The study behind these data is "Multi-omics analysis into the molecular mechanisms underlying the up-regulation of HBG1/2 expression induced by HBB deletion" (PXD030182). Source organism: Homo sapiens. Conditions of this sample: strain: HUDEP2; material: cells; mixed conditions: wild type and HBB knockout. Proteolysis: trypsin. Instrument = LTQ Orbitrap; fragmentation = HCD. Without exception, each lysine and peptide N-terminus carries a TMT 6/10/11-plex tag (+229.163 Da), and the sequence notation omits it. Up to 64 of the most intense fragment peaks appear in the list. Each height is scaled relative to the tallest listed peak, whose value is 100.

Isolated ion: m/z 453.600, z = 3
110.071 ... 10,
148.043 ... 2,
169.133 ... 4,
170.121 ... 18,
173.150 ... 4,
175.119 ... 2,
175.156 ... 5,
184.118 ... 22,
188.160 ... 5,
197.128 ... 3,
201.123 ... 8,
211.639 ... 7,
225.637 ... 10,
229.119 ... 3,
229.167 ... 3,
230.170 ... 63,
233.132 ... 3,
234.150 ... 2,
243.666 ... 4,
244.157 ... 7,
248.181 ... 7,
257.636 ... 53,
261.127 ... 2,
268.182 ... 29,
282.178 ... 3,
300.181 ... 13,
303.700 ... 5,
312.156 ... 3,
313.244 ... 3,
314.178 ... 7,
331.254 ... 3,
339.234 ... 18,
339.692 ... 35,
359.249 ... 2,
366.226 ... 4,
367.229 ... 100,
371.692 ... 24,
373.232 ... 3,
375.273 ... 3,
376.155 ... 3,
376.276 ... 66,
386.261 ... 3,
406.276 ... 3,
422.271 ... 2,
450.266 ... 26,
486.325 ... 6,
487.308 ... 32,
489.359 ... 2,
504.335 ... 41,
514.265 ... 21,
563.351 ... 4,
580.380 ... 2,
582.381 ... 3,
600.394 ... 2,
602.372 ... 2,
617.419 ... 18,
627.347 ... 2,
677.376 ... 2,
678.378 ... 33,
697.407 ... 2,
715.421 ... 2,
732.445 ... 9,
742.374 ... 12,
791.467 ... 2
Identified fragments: {"376.28": "y1", "504.34": "y2", "617.42": "y3", "732.45": "y4", "367.23": "b1", "184.12": "b1++", "514.27": "b2", "257.64": "b2++", "627.35": "b3", "314.18": "b3++", "742.37": "b4", "371.69": "b4++", "359.25": "y1-NH3", "486.33": "y2-H2O", "487.31": "y2-NH3", "244.16": "y2-NH3++", "600.39": "y3-NH3", "715.42": "y4-NH3", "450.27": "b2-CH4SO", "563.35": "b3-CH4SO", "678.38": "b4-CH4SO", "791.47": "b5-CH4SO", "339.23": "a1", "201.12": "int LD-CO", "229.12": "int LD", "233.13": "int M[+15.9949]L-CO", "261.13": "int M[+15.9949]L", "376.16": "int M[+15.9949]LD", "110.07": "immonium H", "230.17": "cleaved tag"}
Candidate sequences:
1) HM[+15.9949]LDLQK: 99%
PTMs: oxidation on M2
Share of listed intensity explained: 75%
Bonds covered: 6 of 6
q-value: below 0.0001
Species: Homo sapiens
Observed mass: 1357.778 Da
Stretches of unproven order: none